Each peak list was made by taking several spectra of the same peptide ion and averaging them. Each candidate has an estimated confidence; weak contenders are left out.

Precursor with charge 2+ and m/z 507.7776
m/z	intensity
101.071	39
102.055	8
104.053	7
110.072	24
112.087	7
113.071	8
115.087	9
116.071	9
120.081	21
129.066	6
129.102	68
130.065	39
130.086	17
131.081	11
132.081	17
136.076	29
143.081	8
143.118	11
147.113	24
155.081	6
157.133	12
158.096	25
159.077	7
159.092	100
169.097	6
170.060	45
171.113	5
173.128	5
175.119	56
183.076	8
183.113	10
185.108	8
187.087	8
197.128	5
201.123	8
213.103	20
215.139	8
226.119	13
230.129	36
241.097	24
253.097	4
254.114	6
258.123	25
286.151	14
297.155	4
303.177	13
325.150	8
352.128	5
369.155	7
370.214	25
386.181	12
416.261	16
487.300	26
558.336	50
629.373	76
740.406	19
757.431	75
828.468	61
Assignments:
- imm. Q, 101.07
- imm. R-NH3, 112.09
- int(AA-CO), 115.09
- int(AA), 143.08
- imm. W, 159.09
- y1, 175.12
- a2, 230.13
- b2, 258.12
- y2-NH3, 286.15
- y2, 303.18
- b3-NH3, 369.16
- b3, 386.18
- y3, 416.26
- y4, 487.30
- y5, 558.34
- y6, 629.37
- y7-NH3, 740.41
- y7, 757.43
- y8, 828.47
Candidate: WAQAAALQR (confident)
Molecular formula: C45H71N15O12
Calculated mass: 1013.5407 Da
Intensity explained: 53%
Source protein: Cellulose synthase operon protein C (bcsC, P37650)
Protein positions: 477-485

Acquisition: In terms of species, the sample is from Escherichia coli. Which fragmentation method? HCD.